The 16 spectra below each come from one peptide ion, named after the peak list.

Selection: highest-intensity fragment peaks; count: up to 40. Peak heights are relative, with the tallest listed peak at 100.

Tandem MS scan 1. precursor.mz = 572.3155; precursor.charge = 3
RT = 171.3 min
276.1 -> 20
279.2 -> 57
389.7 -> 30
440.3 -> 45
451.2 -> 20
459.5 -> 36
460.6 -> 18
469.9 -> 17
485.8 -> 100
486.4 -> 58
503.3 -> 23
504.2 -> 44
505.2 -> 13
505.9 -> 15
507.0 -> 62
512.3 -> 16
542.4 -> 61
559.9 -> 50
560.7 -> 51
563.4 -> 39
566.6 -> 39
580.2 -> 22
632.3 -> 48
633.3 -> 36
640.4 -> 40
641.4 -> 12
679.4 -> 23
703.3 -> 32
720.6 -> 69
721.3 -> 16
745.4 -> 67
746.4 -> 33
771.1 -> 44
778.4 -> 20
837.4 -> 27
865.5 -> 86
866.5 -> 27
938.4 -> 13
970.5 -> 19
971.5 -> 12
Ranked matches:
#1 [TMT6plex]-IC[Carbamidomethyl]ELPGLAEQVTR | 0.90
Fragment annotation: 276.1 = y2, 485.8 = y9 2+, 503.3 = y4 or b2, 507.0 = b7 2+, 542.4 = y10 2+ or b8 2+, 566.6 = p-H2O 3+, 632.3 = y5 or b3, 703.3 = y6, 720.6 = b11 2+, 745.4 = b4, 746.4 = b4 iso1, 771.1 = b12 2+, 970.5 = y9, 971.5 = y9 iso1

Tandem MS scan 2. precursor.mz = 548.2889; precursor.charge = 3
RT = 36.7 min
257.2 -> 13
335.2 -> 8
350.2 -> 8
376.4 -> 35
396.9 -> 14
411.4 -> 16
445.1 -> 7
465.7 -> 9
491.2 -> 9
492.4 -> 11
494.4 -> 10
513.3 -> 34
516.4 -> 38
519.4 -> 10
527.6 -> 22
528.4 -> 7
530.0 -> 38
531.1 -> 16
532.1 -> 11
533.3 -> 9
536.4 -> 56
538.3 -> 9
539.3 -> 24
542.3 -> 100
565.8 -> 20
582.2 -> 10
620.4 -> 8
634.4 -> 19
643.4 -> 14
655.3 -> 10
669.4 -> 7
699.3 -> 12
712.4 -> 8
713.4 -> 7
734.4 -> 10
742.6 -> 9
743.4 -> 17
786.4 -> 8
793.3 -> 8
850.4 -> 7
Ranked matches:
#1 [TMT6plex]-GSAHSTSSGEHK[TMT6plex] | 0.99
Fragment annotation: 257.2 = y2 2+, 335.2 = b5 2+, 350.2 = y4 2+, 376.4 = y1, 445.1 = b3, 492.4 = b9-H2O 2+, 513.3 = y2, 542.3 = p-H2O 3+, 565.8 = b10 2+, 582.2 = b4, 634.4 = b11 2+, 669.4 = b5, 699.3 = y4, 786.4 = y5

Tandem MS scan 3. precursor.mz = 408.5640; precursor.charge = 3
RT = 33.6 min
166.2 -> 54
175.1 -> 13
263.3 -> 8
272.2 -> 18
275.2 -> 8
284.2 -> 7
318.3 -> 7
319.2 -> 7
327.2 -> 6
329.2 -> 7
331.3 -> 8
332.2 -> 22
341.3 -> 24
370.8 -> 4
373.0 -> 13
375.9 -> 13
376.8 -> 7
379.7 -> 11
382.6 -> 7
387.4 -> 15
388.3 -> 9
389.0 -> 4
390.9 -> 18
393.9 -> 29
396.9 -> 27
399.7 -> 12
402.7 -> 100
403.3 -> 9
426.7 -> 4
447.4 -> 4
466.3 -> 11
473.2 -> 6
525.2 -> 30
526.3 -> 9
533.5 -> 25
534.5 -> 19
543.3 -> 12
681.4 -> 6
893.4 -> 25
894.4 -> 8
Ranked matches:
#1 [TMT6plex]-VHTNPDRR | 0.99
Fragment annotation: 166.2 = y2 2+, 175.1 = y1, 263.3 = y4-H2O 2+, 272.2 = y4 2+, 284.2 = b3 2+, 331.3 = y2, 332.2 = b4-H2O 2+, 341.3 = b4 2+, 370.8 = y6-H2O 2+, 379.7 = y6 2+, 402.7 = p-H2O 3+, 447.4 = b6 2+, 466.3 = b2, 525.2 = b7 2+, 543.3 = y4, 681.4 = b4, 893.4 = b6, 894.4 = b6 iso1

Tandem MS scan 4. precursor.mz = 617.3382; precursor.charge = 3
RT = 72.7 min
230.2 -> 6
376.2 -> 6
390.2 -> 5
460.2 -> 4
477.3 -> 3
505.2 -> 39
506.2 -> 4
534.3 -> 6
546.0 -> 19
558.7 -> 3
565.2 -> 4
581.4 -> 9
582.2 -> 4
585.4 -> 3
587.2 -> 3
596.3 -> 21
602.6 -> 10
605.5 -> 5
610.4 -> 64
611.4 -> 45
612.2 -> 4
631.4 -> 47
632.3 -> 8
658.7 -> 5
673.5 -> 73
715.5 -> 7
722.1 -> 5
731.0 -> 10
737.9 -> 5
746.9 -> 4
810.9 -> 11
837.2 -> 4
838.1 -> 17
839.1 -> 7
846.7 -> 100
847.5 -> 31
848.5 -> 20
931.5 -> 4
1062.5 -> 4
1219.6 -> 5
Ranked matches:
#1 [TMT6plex]-C[Carbamidomethyl]DGK[TMT6plex]GNEPGTK[TMT6plex] | 0.99
Fragment annotation: 376.2 = y1, 390.2 = b1, 505.2 = b2, 506.2 = b2 iso1, 546.0 = b6 2+, 610.4 = b7 2+, 631.4 = y4, 632.3 = y4 iso1, 658.7 = b8 2+, 673.5 = y9 2+, 722.1 = y10-H2O 2+, 731.0 = y10 2+, 737.9 = b10 2+, 931.5 = y7, 1219.6 = b7

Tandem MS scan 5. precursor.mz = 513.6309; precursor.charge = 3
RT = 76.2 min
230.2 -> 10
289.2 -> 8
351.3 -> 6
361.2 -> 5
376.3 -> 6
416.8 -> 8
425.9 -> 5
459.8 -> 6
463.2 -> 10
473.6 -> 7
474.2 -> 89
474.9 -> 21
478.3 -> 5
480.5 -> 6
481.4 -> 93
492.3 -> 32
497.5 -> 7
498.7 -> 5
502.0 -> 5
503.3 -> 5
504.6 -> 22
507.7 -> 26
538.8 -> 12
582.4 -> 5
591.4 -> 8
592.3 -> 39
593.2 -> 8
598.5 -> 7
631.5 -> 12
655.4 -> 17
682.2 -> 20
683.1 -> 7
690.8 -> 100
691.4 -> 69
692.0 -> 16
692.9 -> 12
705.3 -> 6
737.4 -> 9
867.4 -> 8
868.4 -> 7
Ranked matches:
#1 [TMT6plex]-NK[TMT6plex]MDESK[TMT6plex] | 0.99
Fragment annotation: 351.3 = b2 2+, 376.3 = y1, 416.8 = b3 2+, 463.2 = y2, 474.2 = b4 2+, 507.7 = p-H2O 3+, 538.8 = b5 2+, 582.4 = b6 2+, 592.3 = y3, 593.2 = y3 iso1, 598.5 = y6 2+

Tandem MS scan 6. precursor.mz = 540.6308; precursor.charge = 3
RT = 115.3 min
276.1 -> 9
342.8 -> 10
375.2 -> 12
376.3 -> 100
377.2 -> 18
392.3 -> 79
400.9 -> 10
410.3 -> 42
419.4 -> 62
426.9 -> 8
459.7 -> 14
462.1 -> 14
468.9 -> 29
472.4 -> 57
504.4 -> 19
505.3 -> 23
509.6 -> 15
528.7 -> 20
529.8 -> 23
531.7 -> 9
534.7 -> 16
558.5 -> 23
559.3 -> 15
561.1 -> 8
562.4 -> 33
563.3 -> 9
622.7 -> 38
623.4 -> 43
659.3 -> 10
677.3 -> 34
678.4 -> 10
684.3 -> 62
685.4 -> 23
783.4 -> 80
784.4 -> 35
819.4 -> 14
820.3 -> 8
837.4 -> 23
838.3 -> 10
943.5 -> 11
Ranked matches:
#1 [TMT6plex]-QLGGVVC[Carbamidomethyl]DGEK[TMT6plex] | 0.99
Fragment annotation: 342.8 = b5 2+, 376.3 = y1, 377.2 = y1 iso1, 392.3 = b6 2+, 419.4 = y5 2+, 459.7 = y6-H2O 2+, 468.9 = y6 2+, 472.4 = b7 2+, 505.3 = y2, 529.8 = b8 2+, 534.7 = p-H2O 3+, 558.5 = b9 2+, 562.4 = y3, 563.3 = y3 iso1, 622.7 = b10 2+, 659.3 = y4-H2O, 677.3 = y4, 678.4 = y4 iso1, 684.3 = b5, 685.4 = b5 iso1, 783.4 = b6, 784.4 = b6 iso1, 819.4 = y5-H2O, 837.4 = y5, 838.3 = y5 iso1, 943.5 = b7

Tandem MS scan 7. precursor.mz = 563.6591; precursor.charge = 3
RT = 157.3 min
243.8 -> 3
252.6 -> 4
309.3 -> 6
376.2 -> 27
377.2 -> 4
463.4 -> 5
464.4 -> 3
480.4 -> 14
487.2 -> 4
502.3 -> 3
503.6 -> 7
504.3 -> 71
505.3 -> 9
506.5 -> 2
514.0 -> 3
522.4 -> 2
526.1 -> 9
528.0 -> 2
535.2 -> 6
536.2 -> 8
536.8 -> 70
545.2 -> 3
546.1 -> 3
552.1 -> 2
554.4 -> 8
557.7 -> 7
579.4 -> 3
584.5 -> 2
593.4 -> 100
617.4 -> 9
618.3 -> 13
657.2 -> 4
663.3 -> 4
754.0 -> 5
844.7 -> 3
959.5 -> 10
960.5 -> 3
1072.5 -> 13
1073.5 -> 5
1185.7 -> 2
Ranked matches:
#1 [TMT6plex]-AM[Oxidation]GLPEDLIQK[TMT6plex] | 0.99
Fragment annotation: 309.3 = y3 2+, 376.2 = y1, 377.2 = y1 iso1, 480.4 = b7 2+, 504.3 = y2, 536.2 = y7 2+, 557.7 = p-H2O 3+, 617.4 = y3, 618.3 = b4, 959.5 = b7, 960.5 = b7 iso1, 1072.5 = b8, 1073.5 = b8 iso1, 1185.7 = b9

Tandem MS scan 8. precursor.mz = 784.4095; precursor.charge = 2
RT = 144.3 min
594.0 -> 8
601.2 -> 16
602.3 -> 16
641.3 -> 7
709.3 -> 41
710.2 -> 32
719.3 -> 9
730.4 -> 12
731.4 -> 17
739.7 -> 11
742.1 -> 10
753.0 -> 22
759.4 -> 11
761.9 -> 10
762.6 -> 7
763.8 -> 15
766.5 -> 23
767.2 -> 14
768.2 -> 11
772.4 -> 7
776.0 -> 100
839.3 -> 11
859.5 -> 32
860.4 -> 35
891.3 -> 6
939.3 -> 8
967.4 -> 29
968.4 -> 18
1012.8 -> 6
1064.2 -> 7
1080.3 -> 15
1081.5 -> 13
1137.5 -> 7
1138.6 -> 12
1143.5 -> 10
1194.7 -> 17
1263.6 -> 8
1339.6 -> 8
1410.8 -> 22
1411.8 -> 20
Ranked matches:
#1 [TMT6plex]-NSYDEEIISLR | 0.99
Fragment annotation: 709.3 = b4, 730.4 = y6, 859.5 = y7, 967.4 = b6, 968.4 = b6 iso1, 1137.5 = y9, 1263.6 = b9-NH3

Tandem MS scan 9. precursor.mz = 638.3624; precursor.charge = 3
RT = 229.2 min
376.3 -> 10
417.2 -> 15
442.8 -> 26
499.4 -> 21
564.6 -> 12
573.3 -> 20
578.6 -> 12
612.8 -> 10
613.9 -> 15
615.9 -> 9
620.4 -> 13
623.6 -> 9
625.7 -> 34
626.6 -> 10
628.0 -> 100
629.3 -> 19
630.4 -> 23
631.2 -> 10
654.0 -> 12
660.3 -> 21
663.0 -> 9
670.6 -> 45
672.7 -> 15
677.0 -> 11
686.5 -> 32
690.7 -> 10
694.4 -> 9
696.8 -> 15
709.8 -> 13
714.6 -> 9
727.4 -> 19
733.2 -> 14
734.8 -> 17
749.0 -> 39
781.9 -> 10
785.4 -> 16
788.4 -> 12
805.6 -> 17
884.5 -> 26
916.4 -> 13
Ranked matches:
#1 [TMT6plex]-NLWAAVLQQSGVLER | 0.99
Fragment annotation: 417.2 = y3, 499.4 = b7 2+, 573.3 = y5, 660.3 = y6, 670.6 = b10 2+, 749.0 = b12 2+, 785.4 = b5 or y14 2+, 788.4 = y7, 805.6 = b13 2+, 884.5 = b6, 916.4 = y8

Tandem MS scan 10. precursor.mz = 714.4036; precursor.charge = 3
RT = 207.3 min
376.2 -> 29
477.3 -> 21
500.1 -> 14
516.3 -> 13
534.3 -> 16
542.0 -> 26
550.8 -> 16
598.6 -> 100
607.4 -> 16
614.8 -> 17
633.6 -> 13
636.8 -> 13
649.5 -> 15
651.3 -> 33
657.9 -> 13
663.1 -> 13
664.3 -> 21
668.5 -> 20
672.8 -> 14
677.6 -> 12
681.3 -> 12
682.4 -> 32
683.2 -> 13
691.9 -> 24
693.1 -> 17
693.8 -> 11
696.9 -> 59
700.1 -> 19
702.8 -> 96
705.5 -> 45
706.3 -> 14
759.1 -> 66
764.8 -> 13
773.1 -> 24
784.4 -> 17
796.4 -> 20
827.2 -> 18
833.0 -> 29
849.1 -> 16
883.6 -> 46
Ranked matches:
#1 [TMT6plex]-TVNTAVALTLSC[Carbamidomethyl]FGTK[TMT6plex] | 0.90
Fragment annotation: 376.2 = y1, 477.3 = y2, 516.3 = a3 or y3-H2O, 534.3 = y3, 550.8 = b9 2+, 598.6 = b10-H2O 2+, 607.4 = b10 2+, 651.3 = b11 2+, 664.3 = y10 2+ or y4-NH3, 681.3 = y4, 833.0 = b14 2+, 883.6 = b15 2+

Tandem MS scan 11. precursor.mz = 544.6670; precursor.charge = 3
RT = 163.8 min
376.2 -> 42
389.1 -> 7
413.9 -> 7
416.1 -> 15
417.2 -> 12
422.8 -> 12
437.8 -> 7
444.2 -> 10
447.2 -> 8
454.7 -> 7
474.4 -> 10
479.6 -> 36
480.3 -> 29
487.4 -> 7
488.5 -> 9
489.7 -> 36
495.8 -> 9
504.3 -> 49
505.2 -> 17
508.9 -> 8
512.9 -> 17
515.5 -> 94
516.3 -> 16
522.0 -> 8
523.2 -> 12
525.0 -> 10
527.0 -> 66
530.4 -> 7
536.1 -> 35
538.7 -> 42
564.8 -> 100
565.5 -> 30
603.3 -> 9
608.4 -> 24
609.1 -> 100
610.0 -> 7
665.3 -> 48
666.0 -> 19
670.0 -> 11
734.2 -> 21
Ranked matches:
#1 [TMT6plex]-GM[Oxidation]INIIAAVQK[TMT6plex] | 0.90
Fragment annotation: 376.2 = y1, 416.1 = b2-H2O, 444.2 = b6 2+, 480.3 = b7 2+, 487.4 = y2-NH3, 504.3 = y2, 505.2 = y2 iso1, 515.5 = b8 2+, 538.7 = p-H2O 3+, 564.8 = b9 2+, 603.3 = y3

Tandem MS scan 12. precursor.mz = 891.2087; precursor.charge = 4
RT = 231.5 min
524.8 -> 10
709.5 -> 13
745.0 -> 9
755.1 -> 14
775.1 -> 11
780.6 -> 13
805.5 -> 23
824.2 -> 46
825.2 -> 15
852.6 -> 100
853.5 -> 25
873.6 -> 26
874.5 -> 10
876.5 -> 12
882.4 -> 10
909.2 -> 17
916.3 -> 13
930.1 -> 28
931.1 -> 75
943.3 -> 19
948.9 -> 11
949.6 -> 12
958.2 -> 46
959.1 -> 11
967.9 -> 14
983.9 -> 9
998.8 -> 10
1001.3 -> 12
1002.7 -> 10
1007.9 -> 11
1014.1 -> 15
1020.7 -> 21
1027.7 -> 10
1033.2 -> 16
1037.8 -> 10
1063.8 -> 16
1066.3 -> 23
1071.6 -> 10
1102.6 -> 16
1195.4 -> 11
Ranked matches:
#1 [TMT6plex]-LLSNWEVC[Carbamidomethyl]ADMVGTFTDTEDPAK[TMT6plex]FK[TMT6plex] | 0.90
Fragment annotation: 755.1 = y9 2+, 805.5 = y10 2+, 824.2 = b12 2+, 852.6 = b13 2+, 958.2 = y13 2+, 1007.9 = y14 2+, 1027.7 = b16 2+, 1071.6 = b7

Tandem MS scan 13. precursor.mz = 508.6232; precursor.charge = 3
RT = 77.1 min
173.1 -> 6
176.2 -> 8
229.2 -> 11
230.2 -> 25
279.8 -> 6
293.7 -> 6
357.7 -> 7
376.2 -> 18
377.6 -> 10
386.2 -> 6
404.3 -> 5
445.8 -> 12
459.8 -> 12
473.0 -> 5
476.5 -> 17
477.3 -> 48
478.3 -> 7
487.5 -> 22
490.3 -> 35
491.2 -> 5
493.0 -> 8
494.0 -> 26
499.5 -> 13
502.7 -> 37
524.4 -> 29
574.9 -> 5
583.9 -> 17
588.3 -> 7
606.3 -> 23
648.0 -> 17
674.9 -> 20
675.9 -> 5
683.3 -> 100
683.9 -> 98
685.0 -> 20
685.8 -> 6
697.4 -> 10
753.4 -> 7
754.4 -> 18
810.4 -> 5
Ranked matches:
#1 [TMT6plex]-QRQEFETK[TMT6plex] | 0.99
Fragment annotation: 376.2 = y1, 386.2 = b4 2+, 459.8 = b5 2+, 477.3 = y2, 478.3 = y2 iso1, 502.7 = p-H2O 3+, 524.4 = b6 2+, 583.9 = y7 2+, 588.3 = y3-H2O, 606.3 = y3

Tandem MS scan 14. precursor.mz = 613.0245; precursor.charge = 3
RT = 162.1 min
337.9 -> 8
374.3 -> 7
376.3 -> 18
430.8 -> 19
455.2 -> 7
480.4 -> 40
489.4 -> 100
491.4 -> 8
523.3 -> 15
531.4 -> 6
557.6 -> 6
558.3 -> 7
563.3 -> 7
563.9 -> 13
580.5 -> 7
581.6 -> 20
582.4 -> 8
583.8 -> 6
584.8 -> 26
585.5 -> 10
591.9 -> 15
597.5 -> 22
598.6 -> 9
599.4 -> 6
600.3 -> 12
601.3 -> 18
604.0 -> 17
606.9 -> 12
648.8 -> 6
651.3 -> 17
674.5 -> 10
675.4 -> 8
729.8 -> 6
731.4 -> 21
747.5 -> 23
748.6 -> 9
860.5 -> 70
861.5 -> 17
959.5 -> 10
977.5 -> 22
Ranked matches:
#1 [TMT6plex]-TGVIFIPGTAQM[Oxidation]K[TMT6plex] | 0.99
Fragment annotation: 376.3 = y1, 430.8 = b6 2+, 480.4 = y7-H2O 2+, 489.4 = y7 2+, 523.3 = y2, 558.3 = b9 2+, 584.8 = b10-H2O 2+, 600.3 = b4, 648.8 = b11-H2O 2+, 651.3 = y3, 731.4 = b12 2+, 747.5 = b5, 748.6 = b5 iso1, 860.5 = b6, 861.5 = b6 iso1, 959.5 = y7-H2O, 977.5 = y7

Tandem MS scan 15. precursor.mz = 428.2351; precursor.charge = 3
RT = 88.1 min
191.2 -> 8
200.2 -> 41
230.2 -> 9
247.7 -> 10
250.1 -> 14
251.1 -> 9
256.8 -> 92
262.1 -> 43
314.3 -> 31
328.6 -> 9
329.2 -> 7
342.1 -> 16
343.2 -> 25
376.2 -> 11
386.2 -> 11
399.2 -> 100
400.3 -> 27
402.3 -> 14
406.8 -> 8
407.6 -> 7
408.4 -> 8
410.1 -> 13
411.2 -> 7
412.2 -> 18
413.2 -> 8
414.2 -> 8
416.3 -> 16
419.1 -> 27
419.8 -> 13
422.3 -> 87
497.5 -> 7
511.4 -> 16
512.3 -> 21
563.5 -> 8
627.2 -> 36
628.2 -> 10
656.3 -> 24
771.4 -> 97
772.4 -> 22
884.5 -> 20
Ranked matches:
#1 [TMT6plex]-LSPEDIHSR | 0.99
Fragment annotation: 200.2 = y3 2+, 247.7 = y4-H2O 2+, 256.8 = y4 2+, 262.1 = y2, 314.3 = y5 2+, 328.6 = b4 2+, 343.2 = b1, 386.2 = b5 2+, 399.2 = y3, 400.3 = y3 iso1, 402.3 = a2, 412.2 = b2-H2O, 422.3 = p-H2O 3+, 511.4 = b7 2+, 512.3 = y4, 627.2 = y5, 628.2 = y5 iso1, 656.3 = b4, 771.4 = b5, 772.4 = b5 iso1, 884.5 = b6

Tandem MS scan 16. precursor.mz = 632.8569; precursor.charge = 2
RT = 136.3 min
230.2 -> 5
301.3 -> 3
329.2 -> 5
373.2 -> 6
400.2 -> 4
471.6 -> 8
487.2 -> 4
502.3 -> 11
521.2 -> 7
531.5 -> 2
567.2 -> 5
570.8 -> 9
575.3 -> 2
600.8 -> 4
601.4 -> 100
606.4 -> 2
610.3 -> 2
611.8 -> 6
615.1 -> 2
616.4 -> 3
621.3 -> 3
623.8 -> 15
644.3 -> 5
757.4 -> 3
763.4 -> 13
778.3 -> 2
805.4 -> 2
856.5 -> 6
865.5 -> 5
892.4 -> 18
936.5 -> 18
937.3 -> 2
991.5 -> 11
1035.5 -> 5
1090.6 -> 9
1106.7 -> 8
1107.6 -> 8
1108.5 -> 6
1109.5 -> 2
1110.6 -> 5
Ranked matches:
#1 [TMT6plex]-VASFEEVVR | 0.99
Fragment annotation: 301.3 = a1, 329.2 = b1, 373.2 = y3, 400.2 = b2, 487.2 = b3, 502.3 = y4, 606.4 = a4, 616.4 = b4-H2O, 623.8 = p-H2O 2+, 763.4 = b5, 778.3 = y6, 865.5 = y7, 892.4 = b6, 936.5 = y8, 937.3 = y8 iso1, 991.5 = b7, 1090.6 = b8

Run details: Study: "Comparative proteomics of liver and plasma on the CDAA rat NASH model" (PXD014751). Material from Rattus norvegicus was analysed. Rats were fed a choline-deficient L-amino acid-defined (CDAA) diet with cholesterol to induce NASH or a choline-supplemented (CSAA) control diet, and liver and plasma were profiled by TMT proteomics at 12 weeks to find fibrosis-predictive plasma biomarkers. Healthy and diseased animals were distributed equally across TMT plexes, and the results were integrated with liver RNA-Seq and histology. Sample details: strain: Han Wistar (RjHan:WI); time: 12 weeks on diet; diet: CDAA and CSAA animals mixed in one TMT plex. The protein sample was treated with trypsin for digestion. Run on Orbitrap Fusion Lumos, fragmented with CID. The fragment scans are low resolution (about ±0.5 m/z).